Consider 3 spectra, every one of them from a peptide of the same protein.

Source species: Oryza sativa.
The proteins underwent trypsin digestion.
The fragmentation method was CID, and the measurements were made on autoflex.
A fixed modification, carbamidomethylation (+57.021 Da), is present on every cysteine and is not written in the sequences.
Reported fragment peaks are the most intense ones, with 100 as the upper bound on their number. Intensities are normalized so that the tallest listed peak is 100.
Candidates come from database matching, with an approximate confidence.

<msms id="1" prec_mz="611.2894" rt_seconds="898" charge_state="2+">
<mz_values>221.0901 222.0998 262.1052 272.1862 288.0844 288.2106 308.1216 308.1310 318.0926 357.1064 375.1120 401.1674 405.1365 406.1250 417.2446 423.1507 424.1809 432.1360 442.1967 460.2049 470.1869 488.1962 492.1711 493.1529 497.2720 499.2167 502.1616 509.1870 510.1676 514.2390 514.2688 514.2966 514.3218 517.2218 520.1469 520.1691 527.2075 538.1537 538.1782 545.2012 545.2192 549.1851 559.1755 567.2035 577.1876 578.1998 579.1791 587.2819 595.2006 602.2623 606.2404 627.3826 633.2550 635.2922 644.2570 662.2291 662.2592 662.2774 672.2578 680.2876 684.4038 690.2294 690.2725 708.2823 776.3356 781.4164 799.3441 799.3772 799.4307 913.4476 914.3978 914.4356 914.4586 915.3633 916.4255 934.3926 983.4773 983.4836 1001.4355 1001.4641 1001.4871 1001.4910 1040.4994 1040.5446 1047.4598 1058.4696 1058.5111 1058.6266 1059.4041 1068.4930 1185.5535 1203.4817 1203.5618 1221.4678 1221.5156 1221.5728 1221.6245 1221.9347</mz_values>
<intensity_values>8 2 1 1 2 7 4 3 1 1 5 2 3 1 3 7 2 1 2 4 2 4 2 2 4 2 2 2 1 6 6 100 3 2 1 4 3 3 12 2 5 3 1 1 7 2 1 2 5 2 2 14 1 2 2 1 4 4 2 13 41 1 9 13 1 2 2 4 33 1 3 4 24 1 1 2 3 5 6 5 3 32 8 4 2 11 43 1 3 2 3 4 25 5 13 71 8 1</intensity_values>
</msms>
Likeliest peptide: YGSDDGLPELR
ID confidence: 0.99
Fragment ions: 221.0901 is b2; 288.0844 is internal-DDG; 308.1216 is b3; 318.0926 is internal-SDD; 375.1120 is internal-GSDD; 401.1674 is internal-DDGL; 405.1365 is b4-H2O; 417.2446 is y3; 423.1507 is b4; 497.2720 is y4-NH3; 514.2966 is y4; 520.1691 is b5-H2O; 538.1782 is b5; 567.2035 is a6; 577.1876 is b6-H2O; 595.2006 is b6; 627.3826 is y5; 680.2876 is a7; 684.4038 is y6; 690.2725 is b7-H2O; 708.2823 is b7; 781.4164 is y7-H2O; 799.4307 is y7; 914.4586 is y8; 983.4773 is y9-H2O; 1001.4910 is y9; 1040.4994 is y10-H2O; 1047.4598 is b10; 1058.5111 is y10; 1221.5728 is precursor

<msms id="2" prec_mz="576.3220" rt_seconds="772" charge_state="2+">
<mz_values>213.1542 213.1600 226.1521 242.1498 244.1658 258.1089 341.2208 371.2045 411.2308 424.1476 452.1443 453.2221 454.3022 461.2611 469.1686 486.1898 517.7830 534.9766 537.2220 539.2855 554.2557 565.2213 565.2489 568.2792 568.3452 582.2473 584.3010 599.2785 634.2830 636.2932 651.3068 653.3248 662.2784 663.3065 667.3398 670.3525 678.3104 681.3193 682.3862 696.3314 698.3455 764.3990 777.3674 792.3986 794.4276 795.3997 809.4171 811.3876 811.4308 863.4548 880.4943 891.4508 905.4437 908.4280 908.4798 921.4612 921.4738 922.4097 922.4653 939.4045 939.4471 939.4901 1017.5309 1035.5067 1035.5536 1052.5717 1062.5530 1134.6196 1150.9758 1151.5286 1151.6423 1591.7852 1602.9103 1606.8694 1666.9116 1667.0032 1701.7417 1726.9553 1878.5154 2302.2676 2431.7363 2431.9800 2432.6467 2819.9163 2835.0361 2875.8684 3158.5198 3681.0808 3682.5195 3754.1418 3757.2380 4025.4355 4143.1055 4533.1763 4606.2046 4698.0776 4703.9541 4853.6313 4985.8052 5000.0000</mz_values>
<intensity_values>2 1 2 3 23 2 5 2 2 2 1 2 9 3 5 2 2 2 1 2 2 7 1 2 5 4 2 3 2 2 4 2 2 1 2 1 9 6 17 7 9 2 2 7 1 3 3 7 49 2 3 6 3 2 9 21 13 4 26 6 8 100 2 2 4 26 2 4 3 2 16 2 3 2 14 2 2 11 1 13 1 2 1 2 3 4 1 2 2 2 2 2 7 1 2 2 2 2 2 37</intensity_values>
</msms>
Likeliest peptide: VLQENNPIPK
ID confidence: 0.99
Fragment ions: 213.1600 is b2; 242.1498 is internal-LQ; 244.1658 is y2; 258.1089 is internal-QE; 341.2208 is b3; 454.3022 is y4; 517.7830 is y9-H2O 2+; 568.3452 is y5; 584.3010 is b5; 670.3525 is a6; 681.3193 is b6-NH3; 682.3862 is y6; 698.3455 is b6; 795.3997 is b7; 811.4308 is y7; 880.4943 is a8; 891.4508 is b8-NH3; 908.4798 is b8; 921.4738 is y8-H2O; 922.4653 is y8-NH3; 939.4901 is y8; 1035.5536 is y9-NH3; 1052.5717 is y9; 1151.6423 is precursor

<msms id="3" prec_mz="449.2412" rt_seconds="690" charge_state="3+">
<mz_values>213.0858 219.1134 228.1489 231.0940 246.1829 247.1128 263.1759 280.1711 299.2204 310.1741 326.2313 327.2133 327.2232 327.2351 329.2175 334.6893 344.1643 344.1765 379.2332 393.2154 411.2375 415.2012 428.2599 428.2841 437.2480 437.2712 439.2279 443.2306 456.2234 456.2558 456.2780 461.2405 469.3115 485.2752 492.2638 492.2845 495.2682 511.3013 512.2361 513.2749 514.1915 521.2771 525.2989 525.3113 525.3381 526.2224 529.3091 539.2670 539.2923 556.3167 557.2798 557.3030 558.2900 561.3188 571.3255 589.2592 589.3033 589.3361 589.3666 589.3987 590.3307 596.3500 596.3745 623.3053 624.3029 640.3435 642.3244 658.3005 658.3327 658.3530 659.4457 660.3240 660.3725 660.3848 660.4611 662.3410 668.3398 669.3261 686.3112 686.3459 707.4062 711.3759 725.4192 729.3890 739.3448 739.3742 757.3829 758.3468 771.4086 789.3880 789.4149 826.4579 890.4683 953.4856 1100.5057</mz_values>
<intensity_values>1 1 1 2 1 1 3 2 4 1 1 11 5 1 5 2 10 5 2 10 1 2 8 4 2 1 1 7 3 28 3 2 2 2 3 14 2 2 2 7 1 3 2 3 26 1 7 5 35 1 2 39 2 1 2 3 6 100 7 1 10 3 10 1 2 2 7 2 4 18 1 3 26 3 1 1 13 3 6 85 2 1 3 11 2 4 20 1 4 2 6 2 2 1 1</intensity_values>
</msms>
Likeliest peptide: RAVETEAPVM[Oxidation]VK
ID confidence: 0.99
Fragment ions: 246.1829 is y2; 247.1128 is internal-VM[Oxidation]; 299.2204 is a3; 327.2133 is b3; 329.2175 is y3-CH4SO; 344.1643 is internal-PVM[Oxidation]; 393.2154 is y3; 415.2012 is internal-APVM[Oxidation]; 428.2599 is a4; 428.2841 is y4-CH4SO; 439.2279 is b4-NH3; 443.2306 is internal-PVM[Oxidation]V; 456.2558 is b4; 492.2845 is y4; 525.3381 is y5-CH4SO; 529.3091 is a5; 539.2923 is b5-H2O; 557.3030 is b5; 589.3361 is y5; 596.3745 is y6-CH4SO; 658.3530 is a6; 660.3725 is y6; 668.3398 is b6-H2O; 686.3459 is b6; 725.4192 is y7-CH4SO; 729.3890 is a7; 739.3742 is b7-H2O; 757.3829 is b7; 771.4086 is y7-H2O; 789.4149 is y7; 890.4683 is y8

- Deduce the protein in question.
  Os01g0178000 protein (P0509B06.2-1, A2ZPW5).

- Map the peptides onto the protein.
  RAVETEAPVMVK (10-21), YGSDDGLPELR (64-74), VLQENNPIPK (158-167).

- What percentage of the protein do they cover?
  The peptides cover 33 of the 394 residues, i.e. 8%.